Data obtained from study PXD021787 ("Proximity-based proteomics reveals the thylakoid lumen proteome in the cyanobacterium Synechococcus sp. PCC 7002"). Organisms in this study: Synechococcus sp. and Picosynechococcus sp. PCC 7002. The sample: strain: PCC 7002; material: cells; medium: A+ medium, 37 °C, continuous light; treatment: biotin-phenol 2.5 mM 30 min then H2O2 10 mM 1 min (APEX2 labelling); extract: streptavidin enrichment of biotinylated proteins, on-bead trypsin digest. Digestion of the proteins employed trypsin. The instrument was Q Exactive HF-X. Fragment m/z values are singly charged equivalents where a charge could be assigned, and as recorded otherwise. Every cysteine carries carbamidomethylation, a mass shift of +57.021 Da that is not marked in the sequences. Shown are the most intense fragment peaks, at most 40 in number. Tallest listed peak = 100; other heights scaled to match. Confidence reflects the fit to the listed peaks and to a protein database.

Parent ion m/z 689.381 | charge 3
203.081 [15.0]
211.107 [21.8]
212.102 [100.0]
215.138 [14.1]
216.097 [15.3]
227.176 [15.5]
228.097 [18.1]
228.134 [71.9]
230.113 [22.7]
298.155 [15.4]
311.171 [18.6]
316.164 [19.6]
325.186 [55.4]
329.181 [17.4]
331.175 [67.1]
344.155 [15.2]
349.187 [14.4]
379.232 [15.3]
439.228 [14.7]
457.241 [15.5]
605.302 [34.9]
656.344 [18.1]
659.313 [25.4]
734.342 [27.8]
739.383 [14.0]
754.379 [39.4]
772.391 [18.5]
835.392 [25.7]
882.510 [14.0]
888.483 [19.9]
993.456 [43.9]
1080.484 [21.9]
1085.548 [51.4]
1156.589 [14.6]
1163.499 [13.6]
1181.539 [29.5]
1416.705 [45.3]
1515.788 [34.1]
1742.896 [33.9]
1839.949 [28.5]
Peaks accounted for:
1085.548	y9
1156.589	y10 +A
1416.705	y12 +LM(ox)
1515.788	y13 +V
1742.896	y15 +NI
1839.949	y16 +P
227.176	b2 +LI
Best match: LIPNIVLM(ox)APKDEAELQR (90%)
Modified residues: oxidation on M8
Formula: C91H156N24O28S
Calculated monoisotopic mass: 2065.1242 Da
Bond coverage: 6 of 17
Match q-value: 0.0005